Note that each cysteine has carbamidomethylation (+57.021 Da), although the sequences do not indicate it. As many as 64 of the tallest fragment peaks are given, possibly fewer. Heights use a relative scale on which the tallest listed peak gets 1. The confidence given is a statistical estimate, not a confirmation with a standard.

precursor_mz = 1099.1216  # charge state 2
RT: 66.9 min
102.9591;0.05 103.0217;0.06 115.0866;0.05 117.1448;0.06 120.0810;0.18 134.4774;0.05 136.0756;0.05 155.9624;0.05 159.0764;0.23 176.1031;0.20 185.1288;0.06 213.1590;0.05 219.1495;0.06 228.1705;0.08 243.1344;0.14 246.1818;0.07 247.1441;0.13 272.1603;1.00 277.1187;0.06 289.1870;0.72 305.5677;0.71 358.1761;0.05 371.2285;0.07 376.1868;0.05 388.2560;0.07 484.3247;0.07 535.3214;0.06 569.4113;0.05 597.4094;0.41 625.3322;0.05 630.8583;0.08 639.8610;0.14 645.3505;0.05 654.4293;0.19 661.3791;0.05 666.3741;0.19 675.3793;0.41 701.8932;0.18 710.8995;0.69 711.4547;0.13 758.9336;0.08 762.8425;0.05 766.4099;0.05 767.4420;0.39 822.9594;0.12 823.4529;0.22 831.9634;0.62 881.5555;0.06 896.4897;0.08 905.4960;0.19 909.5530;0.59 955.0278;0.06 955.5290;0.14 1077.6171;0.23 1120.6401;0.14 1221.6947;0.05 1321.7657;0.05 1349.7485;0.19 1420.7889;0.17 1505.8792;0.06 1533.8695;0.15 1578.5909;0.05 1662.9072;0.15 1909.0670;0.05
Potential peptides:
- RLTLLGGPTPNTGAALEFVLR[Deamidated] (prob. 0.90)
Chemical formula: C99H165N27O29 | Precursor error: +0.9 ppm | Explained intensity: 83% | Bonds covered: 15 of 20 | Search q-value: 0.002 | From protein: Collagen alpha-3(VI) chain (Col6a3, E9PWQ3) | Protein positions: 1094-1114 | Organism: Mus musculus | Order not shown by the fragments: R1-L4, P8-T9, P10-N11
Peak identities: {"272.1603": "y2-NH3", "289.1870": "y2", "710.8995": "b15 2+", "831.9634": "b17 2+", "909.5530": "b9", "597.4094": "b5", "675.3793": "b14 2+", "767.4420": "b16 2+", "159.0764": "y1-NH3", "823.4529": "b17-NH3 2+", "176.1031": "y1", "905.4960": "b18 2+", "654.4293": "b6", "1349.7485": "b14", "666.3741": "b14-H2O 2+", "701.8932": "b15-H2O 2+", "120.0810": "immonium F", "1420.7889": "b15", "1662.9072": "b17", "1533.8695": "b16", "955.5290": "y19-H2O 2+", "243.1344": "int. LE", "1120.6401": "b11", "639.8610": "b13 2+", "711.4547": "b7", "247.1441": "int. FV", "822.9594": "b17-H2O 2+", "758.9336": "b16-NH3 2+", "896.4897": "b18-H2O 2+", "630.8583": "b13-H2O 2+", "484.3247": "b4", "388.2560": "y3", "535.3214": "y4", "1505.8792": "a16", "277.1187": "int. EF", "219.1495": "int. FV-CO", "185.1288": "int. AL", "955.0278": "b19 2+", "881.5555": "a9", "1221.6947": "b12", "376.1868": "int. EFV", "1321.7657": "a14", "569.4113": "a5", "1909.0670": "b19", "213.1590": "int. VL", "358.1761": "int. EFV-H2O"}

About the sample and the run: Species of origin: Mus musculus. Sample conditions: treatment: pulsed SILAC heavy lysine diet. The proteins were cleaved with trypsin. The technique used to fragment the peptides was HCD.